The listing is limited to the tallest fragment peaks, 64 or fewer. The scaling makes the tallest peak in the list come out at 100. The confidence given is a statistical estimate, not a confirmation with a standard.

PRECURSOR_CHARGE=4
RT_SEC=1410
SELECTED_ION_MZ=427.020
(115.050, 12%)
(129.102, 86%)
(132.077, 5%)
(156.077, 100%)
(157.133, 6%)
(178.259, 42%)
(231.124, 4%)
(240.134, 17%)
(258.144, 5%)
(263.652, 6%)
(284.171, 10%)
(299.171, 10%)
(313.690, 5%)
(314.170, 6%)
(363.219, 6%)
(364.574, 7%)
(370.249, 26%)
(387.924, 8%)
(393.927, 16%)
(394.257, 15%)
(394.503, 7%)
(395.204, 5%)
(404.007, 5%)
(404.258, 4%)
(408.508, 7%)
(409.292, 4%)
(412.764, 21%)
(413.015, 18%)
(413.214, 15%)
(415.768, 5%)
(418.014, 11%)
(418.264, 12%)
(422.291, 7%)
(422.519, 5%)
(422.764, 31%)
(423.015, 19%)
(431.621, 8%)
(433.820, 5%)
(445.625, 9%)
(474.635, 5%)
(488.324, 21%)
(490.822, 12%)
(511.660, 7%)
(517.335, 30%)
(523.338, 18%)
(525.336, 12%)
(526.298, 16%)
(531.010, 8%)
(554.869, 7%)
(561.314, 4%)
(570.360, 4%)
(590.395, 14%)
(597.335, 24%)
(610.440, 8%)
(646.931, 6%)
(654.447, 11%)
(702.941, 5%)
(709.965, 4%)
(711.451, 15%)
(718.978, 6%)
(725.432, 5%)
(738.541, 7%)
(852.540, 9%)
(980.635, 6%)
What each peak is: y1 +H 156.077 | y2 +K 284.171 | y3 +E 413.214 | y4 +L 526.298 | y4(2+) 263.652 | y5 +A 597.335 | y5(2+) 299.171 | y6 +K 725.432 | y6(2+) 363.219 | y11(3+) 445.625 | y12(3+) +K 488.324 | y13(3+) +Q 531.010 | y14(4+) +G 412.764 | b2 +GG 115.050 | b6(2+) 313.690 | b8 +LL 852.540 | b9 +K 980.635 | b9(2+) 490.822 | b10(2+) +K 554.869 | b10(3+) 370.249 | b11(3+) +A 393.927 | b12(2+) +L 646.931 | b12(3+) 431.621 | b13(2+) +E 711.451 | b13(3+) 474.635 | b14(3+) +K 517.335 | y3-H2O 395.204 | b8-NH3(2+) 418.264 | b13-NH3(2+) 702.941 | precursor-H2O(4+) 422.519 | precursor-NH3(4+) 422.764 | internal-EK-H2O 240.134 | internal-EK 258.144 | internal-ALE 314.170 | y14(4+) isotope 413.015 | precursor-NH3(4+) isotope 423.015
Putative peptide: GGQKVRLLKKALEKH - 99%
Modifications: none | Calculated mass: 1704.0523 Da | Share of listed intensity explained: 62% | Backbone bonds with an ion: 12 of 14 | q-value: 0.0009 | Species: Homo sapiens | Neutral mass: 1704.051 Da

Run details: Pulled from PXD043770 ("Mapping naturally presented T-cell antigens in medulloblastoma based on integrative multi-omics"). The sample analysed here came from Homo sapiens. Experimental condition: material: brain tumor tissue; clinical group: medulloblastoma; extract: HLA class II immunoprecipitation (Tü39 and L243). Data were acquired on peptides that had not been treated with a protease. Run on Orbitrap Fusion Lumos, fragmented with HCD.